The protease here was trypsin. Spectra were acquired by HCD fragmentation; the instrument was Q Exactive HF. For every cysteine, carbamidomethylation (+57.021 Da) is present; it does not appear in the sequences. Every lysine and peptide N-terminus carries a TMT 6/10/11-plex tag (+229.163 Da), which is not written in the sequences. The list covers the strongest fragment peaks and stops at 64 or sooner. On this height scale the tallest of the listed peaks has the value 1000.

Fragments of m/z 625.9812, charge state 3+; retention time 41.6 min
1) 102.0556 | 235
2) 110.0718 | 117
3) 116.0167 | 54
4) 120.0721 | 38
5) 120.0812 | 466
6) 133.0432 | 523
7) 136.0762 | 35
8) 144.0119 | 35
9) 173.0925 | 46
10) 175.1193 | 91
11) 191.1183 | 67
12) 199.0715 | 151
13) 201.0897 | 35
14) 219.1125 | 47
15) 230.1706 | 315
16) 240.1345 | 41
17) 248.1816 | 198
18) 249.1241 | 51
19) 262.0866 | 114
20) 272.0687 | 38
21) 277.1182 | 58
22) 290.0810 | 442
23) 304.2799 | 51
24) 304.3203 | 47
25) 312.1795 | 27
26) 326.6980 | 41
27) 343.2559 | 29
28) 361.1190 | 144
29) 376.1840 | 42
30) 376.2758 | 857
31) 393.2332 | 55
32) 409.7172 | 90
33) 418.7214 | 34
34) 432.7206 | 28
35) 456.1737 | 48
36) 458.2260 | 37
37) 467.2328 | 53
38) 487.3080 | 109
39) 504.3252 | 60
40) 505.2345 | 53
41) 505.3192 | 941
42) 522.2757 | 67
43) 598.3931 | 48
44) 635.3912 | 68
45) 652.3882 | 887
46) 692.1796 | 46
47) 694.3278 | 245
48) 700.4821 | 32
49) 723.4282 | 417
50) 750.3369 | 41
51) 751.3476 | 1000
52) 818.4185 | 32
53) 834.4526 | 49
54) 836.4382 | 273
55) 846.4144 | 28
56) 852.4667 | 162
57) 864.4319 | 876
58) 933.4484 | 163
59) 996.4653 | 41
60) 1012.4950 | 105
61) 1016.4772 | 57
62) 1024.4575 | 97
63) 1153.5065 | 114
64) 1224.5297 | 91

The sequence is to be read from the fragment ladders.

Charge 3+ and m/z 625.9812 put the neutral mass of the precursor at 1874.922 Da.

From a start of water plus a proton (19.018), the y ions read from the C-terminal end:
y1 376.2758: +357.2580 = K(+229.16)
y2 505.3192: +129.0434 = E
y3 652.3882: +147.0690 = F
y4 723.4282: +71.0400 = A
y5 852.4667: +129.0385 = E
y6 1012.4950: +160.0283 = C(+57.02)
Subtracting the last y ion from MH+: 863.43 = unidentified residues

b ions in order from the N-terminus, measured from a proton (1.007):
b1 393.2332: +392.2259 = Y with the terminal +229.16
b2 522.2757: +129.0425 = E
b4 694.3278: +172.0521 = perhaps D + G (order unknown)
b5 751.3476: +57.0198 = G
b6 864.4319: +113.0843 = L/I
b7 1024.4575: +160.0256 = C(+57.02)
b8 1153.5065: +129.0490 = E

These steps get as far as YE(172.0521 Da)GLCEAFEK, leaving the gaps open. Any L could be I.

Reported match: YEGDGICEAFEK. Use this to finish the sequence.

GD weighs 172.048, for the gap of 172.0521.
Its calculated mass is 1874.913 Da, and the precursor gives 1874.922.

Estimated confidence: 99%
Peaks accounted for: y(1) +K = 376.2758 | y(2) +E = 505.3192 | y(3) +F = 652.3882 | y(3) 2+ = 326.6980 | y(4) +A = 723.4282 | y(5) +E = 852.4667 | y(6) +C = 1012.4950 | b(1) +Y = 393.2332 | b(2) +E = 522.2757 | b(4) +GD = 694.3278 | b(5) +G = 751.3476 | b(6) +I = 864.4319 | b(7) +C = 1024.4575 | b(8) +E = 1153.5065 | y(2)-H2O = 487.3080 | y(5)-H2O = 834.4526 | b(6)-H2O = 846.4144 | a(6) = 836.4382 | a(7) = 996.4653 | internal-AF-CO = 191.1183 | internal-AF = 219.1125 | internal-FE-CO = 249.1241 | internal-CE-CO = 262.0866 | internal-CE-H2O = 272.0687 | internal-FE = 277.1182 | internal-CE = 290.0810 | internal-CEA = 361.1190 | Imm-E = 102.0556 | Imm-F = 120.0812 | Imm-C(cam) = 133.0432 | Imm-Y = 136.0762 | tag ion = 230.1706